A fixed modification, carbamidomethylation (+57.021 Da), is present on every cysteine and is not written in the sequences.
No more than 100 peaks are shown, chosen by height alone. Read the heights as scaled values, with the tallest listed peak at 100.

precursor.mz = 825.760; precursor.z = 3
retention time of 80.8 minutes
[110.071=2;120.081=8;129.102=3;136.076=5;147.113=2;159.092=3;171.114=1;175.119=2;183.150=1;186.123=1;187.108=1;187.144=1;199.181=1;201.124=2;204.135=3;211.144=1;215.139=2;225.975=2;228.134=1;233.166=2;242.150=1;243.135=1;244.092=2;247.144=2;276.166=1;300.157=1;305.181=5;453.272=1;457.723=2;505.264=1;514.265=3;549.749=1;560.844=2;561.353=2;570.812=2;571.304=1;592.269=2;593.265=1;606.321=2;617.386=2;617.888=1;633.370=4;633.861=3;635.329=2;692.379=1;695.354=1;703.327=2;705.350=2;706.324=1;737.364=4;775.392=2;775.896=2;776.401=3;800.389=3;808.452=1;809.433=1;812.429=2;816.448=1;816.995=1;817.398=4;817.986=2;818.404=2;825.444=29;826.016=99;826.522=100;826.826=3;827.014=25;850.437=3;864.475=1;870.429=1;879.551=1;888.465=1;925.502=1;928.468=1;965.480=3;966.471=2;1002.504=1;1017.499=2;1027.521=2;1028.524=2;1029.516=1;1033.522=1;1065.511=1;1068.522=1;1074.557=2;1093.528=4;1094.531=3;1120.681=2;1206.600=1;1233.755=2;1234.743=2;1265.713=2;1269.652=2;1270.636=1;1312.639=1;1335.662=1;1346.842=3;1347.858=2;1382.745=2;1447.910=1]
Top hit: TM(ox)RDPSLPLLELQDIMTSVSGR (confident)
Modifications: oxidation on M2
Formula: C104H179N29O36S2
Monoisotopic mass: 2474.2509 Da
Share of listed intensity explained: 10%
Cleavages seen: 12 of 21
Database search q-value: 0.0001
Order not shown by the fragments: T1-L7, S18-G21
Marked peaks: 175.119 y1, 505.264 y5, 606.321 y6, 737.364 y7, 850.437 y8, 965.480 y9, 1093.528 y10, 1206.600 y11, 1335.662 y12, 817.398 b7, 457.723 b8 2+, 1027.521 b9, 514.265 b9 2+, 570.812 b10 2+, 1269.652 b11, 635.329 b11 2+, 1382.745 b12, 453.272 PLLE internal, 818.404 b7 13C, 1028.524 b9 13C, 1094.531 y10 13C

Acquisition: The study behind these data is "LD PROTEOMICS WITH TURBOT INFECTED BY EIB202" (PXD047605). The sample was taken from Scophthalmus maximus. The peptides come from proteins digested with trypsin. For these measurements the instrument was Q Exactive HF and fragmentation was done by HCD.